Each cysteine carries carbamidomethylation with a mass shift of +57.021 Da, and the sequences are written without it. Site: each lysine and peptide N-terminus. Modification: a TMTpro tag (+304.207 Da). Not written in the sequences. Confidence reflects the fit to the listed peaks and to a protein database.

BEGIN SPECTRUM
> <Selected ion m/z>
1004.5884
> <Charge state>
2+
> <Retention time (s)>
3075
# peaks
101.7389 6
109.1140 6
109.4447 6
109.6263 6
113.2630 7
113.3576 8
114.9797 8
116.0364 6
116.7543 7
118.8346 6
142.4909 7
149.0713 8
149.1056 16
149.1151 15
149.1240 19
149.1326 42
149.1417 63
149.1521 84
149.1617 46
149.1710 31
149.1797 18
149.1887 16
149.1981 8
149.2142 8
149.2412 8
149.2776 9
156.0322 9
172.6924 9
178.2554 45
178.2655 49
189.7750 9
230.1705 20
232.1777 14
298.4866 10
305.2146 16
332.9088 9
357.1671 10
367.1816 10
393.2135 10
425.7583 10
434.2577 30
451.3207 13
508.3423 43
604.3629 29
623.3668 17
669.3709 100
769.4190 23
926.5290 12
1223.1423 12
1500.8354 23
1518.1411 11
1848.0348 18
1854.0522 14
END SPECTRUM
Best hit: EVAWYKDGK - strong, 90%
Molecular formula: C75[13C]21H149N15[15N]6O24
Calculated mass: 2007.1611 Da
Mass error: +0.6 ppm
Matched intensity: 16%
Taxon: Mus musculus
Measured neutral mass: 2007.162 Da
Order taken from the database: V2-A3, W4-K6
Fragment matches:
305.2146 whole tag
434.2577 b1
451.3207 y1
508.3423 y2
604.3629 b3
623.3668 y3
1500.8354 b7

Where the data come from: The biological source of the sample is Mus musculus. Recorded for this sample: material: heart. The sample was digested using trypsin. Instrument: Orbitrap Fusion Lumos (fragmentation by HCD).